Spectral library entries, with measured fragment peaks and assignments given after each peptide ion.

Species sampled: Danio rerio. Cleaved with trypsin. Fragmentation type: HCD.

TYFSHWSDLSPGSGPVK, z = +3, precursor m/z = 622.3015
155.082	4 internal-PG
157.097	4
159.092	6 immonium W
169.134	6
173.129	3 internal-LS-28
175.119	4
187.071	7
192.102	6
193.098	5
201.124	5 internal-LS
202.083	5 internal-GSG
225.098	8 internal-SH
227.214	7
227.230	7
237.124	100 a2
242.114	3 internal-SPG
265.119	13 b2
297.157	3
299.136	6 internal-PGSG
313.188	4
315.167	3
321.185	43 y7^2
324.147	4 internal-HW
343.235	10 y3
354.157	7 internal-FSH-18
372.167	16 internal-FSH
396.189	3 internal-PGSGP
400.256	9 y4
411.178	5 internal-SHW
467.263	11
477.247	3
487.289	10 y5
489.304	3
495.256	7 internal-PGSGPV
513.269	5 y11-18^2
526.206	6 internal-HWSD
544.310	27 y6
558.251	4 internal-FSHW
608.284	6 a5
613.239	6
618.271	3 b5-18
636.281	5 b5
641.363	86 y7
683.842	8 y13^2
717.799	3
726.324	4
728.396	21 y8
749.388	5
753.813	7
760.305	16
801.391	5
822.357	8 b6
841.481	6 y9
873.391	5
923.372	5
956.508	6 y10
960.424	4
1006.412	6 b8-18
1024.417	29 b8
1043.536	15 y11
1137.506	4 b9
1138.505	4 b9 isotope
1206.528	4 b10-18
1229.617	11 y12
Probability: 0.99

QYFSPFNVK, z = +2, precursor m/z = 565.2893
120.081	100 immonium F
129.066	3
129.103	12 y1-18
130.087	9 y1-17
136.076	20 immonium Y
147.113	21 y1
157.098	2 internal-SP-28
169.134	2
185.092	3 internal-SP
186.124	3
202.087	5
207.113	14 internal-FS-28
217.134	6 internal-PF-28
219.114	5
227.222	6
235.108	9 internal-FS
245.129	7 internal-PF
246.124	27
246.182	8 y2
247.108	43
262.120	3 internal-FN
264.135	31 a2
274.119	18 b2-18
275.103	5 b2-17
283.145	3
289.142	4
292.130	6 b2
302.677	15 y5^2
303.141	3
314.152	3 internal-FSP-18
332.160	3 internal-FSP
343.198	6 y3-17
359.172	27 internal-PFN
360.225	17 y3
394.178	3
421.187	6 b3-18
422.171	4 b3-17
430.246	8
439.198	3 b3
446.205	8 internal-SPFN
458.241	12 internal-PFNV
490.210	6
507.293	10 y4
508.221	9 b4-18
509.210	3
517.279	4
528.248	2
545.274	7
556.283	18 p-18^2
587.321	5 y5-17
604.347	60 y5
673.368	4 y6-18
674.349	2 y6-17
691.379	35 y6
692.394	6
724.349	3
752.343	10 b6-18
820.439	3 y7-18
838.450	28 y7
866.385	19 b7-18
937.457	2
965.453	3 b8-18
990.503	3
1001.511	4 y8
Probability: 0.99

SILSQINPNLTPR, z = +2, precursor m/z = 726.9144
168.066	7
173.129	96 a2
175.119	13 y1
183.113	5 b2-18
186.077	32
197.129	4
200.140	6 internal-IN-28
201.124	82 b2
204.087	23
207.026	6
212.104	4 internal-NP
216.098	21 internal-SQ
227.218	5
228.135	5 internal-IN
242.150	4 internal-QI
255.146	4 y2-17
264.048	22
269.187	4
272.172	22 y2
277.086	3
296.197	5 b3-18
300.120	3
311.172	10 internal-LSQ-18
314.208	20 b3
329.182	17 internal-LSQ
335.085	3
349.137	19
349.204	4 y6^2
373.220	19 y3
377.132	5
380.193	3
383.230	7 b4-18
398.204	6
401.239	7 b4
442.268	4 internal-ILSQ
473.274	6
486.303	4 y4
511.288	8 b5-18
517.791	4 y9-18^2
529.299	7 b5
547.303	13
600.346	5 y5
653.371	3
662.322	4
680.375	4 y6-17
697.401	96 y6
749.362	19
767.420	4
794.417	6 y7-17
811.444	100 y7
822.415	5
862.446	6
919.469	32
924.529	76 y8
940.969	5
1006.501	49
1035.563	8 y9-17
1052.588	32 y9
1059.535	5
1077.539	66
1121.613	5 y10-18
1122.594	8 y10-17
1139.620	85 y10
1252.705	32 y11
Probability: 0.99

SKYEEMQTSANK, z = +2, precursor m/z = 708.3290
147.113	13 y1
171.113	7
181.097	3
198.124	14 b2-18
199.108	7 b2-17
209.093	3
216.135	69 b2
226.119	12
227.222	6
244.130	9 y2-17
247.145	4
260.108	6 internal-MQ
261.157	23 y2
265.119	6 internal-YE-28
291.134	3
293.114	10 internal-YE
297.157	3
320.161	10
327.167	3
332.194	13 y3
344.161	4
351.204	3 a3
361.188	16 b3-18
371.138	3 internal-EMQ-18
379.199	26 b3
389.152	3 internal-EMQ
419.226	22 y4
422.157	11 internal-YEE
449.205	6
472.187	2
490.230	3 b4-18
508.241	9 b4
520.274	25 y5
553.197	3 internal-YEEM
619.271	2 b5-18
630.322	4 y6-18
631.308	9 y6-17
637.286	6 b5
648.333	17 y6
664.814	10 y11^2
681.252	3
692.326	2
699.325	5 p-18^2
768.327	6 b6
779.374	29 y7
782.304	4
890.408	5 y8-18
891.395	2 y8-17
896.384	5 b7
908.417	35 y8
922.362	3
979.421	3 b8-18
997.429	3 b8
1019.450	8 y9-18
1037.460	52 y9
1084.464	2 b9
1137.488	3 b10-18
1155.505	4 b10
1165.495	3
1182.514	7 y10-18
1183.502	9 y10-17
1200.524	100 y10
1269.550	2 b11
1270.536	4
Probability: 0.99

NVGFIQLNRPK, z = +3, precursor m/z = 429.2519
136.076	4
141.103	28
143.118	3
147.113	10 y1
169.098	23
169.134	4
175.119	9
177.103	35 internal-GF-28
186.124	100 a2
187.145	11
197.129	5
205.098	20 internal-GF
214.119	15 b2
227.222	8
233.165	10
235.128	4
237.088	5
242.151	12 internal-IQ
244.166	12 y2
254.127	5
271.155	4
286.156	4
314.151	14
318.182	8 internal-GFI
356.162	4
369.225	15
369.718	17 y6-17^2
378.231	10 y6^2
379.210	4
384.156	6
384.237	6 internal-LNR
386.215	5
388.890	7
389.715	8
394.565	16
400.268	8 y3
412.226	5
417.254	5 internal-VGFI
417.901	5
427.235	5
434.773	15 y7^2
449.253	5
450.246	8
463.250	11
497.240	7
497.285	10 y4-17
499.300	4
508.307	4 y8^2
512.297	5 internal-QLNR
514.267	4 b5-17
514.311	45 y4
525.281	4
536.818	13 y9^2
555.294	4
559.362	4
610.377	6
627.397	58 y5
721.402	5
737.443	6
738.428	27 y6-17
755.454	64 y6
760.446	7
868.538	19 y7
878.524	4
Probability: 0.99